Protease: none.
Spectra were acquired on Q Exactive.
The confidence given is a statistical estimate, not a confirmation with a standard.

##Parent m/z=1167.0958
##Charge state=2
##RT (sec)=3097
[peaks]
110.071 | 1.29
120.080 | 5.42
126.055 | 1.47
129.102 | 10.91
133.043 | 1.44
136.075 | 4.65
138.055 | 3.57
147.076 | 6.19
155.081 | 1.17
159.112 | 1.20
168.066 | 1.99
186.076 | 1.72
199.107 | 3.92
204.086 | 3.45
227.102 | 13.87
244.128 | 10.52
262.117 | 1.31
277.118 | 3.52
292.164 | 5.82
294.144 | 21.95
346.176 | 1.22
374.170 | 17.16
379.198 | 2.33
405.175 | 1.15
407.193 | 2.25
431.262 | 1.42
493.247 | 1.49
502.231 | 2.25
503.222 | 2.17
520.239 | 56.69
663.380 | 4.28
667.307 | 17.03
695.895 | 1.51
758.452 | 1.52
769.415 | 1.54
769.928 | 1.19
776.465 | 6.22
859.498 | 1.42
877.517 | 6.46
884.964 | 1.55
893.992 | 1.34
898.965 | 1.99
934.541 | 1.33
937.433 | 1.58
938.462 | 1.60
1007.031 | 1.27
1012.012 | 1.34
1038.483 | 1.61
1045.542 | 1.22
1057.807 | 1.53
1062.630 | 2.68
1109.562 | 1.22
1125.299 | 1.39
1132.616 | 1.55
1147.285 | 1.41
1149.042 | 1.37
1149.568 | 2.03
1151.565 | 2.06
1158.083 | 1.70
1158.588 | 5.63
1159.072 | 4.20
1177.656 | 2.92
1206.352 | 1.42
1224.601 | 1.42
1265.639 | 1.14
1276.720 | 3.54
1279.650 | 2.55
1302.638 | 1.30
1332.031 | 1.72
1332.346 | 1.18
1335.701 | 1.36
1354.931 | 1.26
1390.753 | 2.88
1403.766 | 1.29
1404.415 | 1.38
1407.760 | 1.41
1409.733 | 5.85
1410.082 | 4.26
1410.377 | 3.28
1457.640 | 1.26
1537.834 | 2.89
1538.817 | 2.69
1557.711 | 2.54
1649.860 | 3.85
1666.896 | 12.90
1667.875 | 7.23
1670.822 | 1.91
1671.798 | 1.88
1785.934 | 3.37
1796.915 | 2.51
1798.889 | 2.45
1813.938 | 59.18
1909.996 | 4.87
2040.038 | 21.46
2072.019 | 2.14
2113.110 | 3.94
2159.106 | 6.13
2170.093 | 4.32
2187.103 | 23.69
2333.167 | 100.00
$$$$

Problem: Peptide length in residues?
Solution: It has 20 residues.

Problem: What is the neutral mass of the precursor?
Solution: Mass (neutral) 2332.177 Da, computed as (m/z − 1.00728) × 2.

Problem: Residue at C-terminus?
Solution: The residue is glutamine (Q).

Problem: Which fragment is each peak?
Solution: 147.076 = y1 +Q | 294.144 = y2 +F | 520.239 = y4 +PE | 667.307 = y5 +F | 1557.711 = y13 | 1670.822 = y14 +L | 1798.889 = y15 +K | 1045.542 = y17^2+ +YK | 244.128 = b3 +SGV | 407.193 = b4 +Y | 663.380 = b6 +KK | 776.465 = b7 +L | 877.517 = b8 +T | 934.541 = b9 +G | 1062.630 = b10 +K | 1177.656 = b11 +D | 1276.720 = b12 +V | 1390.753 = b13 +N | 695.895 = b13^2+ | 1537.834 = b14 +F | 769.415 = b14^2+ | 1666.896 = b15 +E | 1813.938 = b16 +F | 2040.038 = b18 +PE | 2187.103 = b19 +F | 277.118 = y2-NH3 | 405.175 = y3-H2O | 502.231 = y4-H2O | 503.222 = y4-NH3 | 2072.019 = y17-H2O | 758.452 = b7-H2O | 859.498 = b8-H2O | 1649.860 = b15-NH3 | 1796.915 = b16-NH3 | 898.965 = b16-NH3^2+ | 1012.012 = b18-NH3^2+ | 2170.093 = b19-NH3 | 379.198 = a4 | 2159.106 = a19 | 1158.083 = precursor-H2O^2+ | 1158.588 = precursor-NH3^2+ | 2333.167 = precursor | 199.107 = internal-PE-CO | 227.102 = internal-PE | 262.117 = internal-NF | 292.164 = internal-YK | 374.170 = internal-EFP | 120.080 = imm. F | 136.075 = imm. Y

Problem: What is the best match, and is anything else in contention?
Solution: SGVYKKLTGKDVNFEFPEFQ
Chance of being right: 99%

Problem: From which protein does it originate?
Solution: Small ribosomal subunit protein eS7 (Rps7, P62082), residues 174 to 193.

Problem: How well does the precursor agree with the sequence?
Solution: theoretical_mz=1167.0943; error=+1.3 ppm.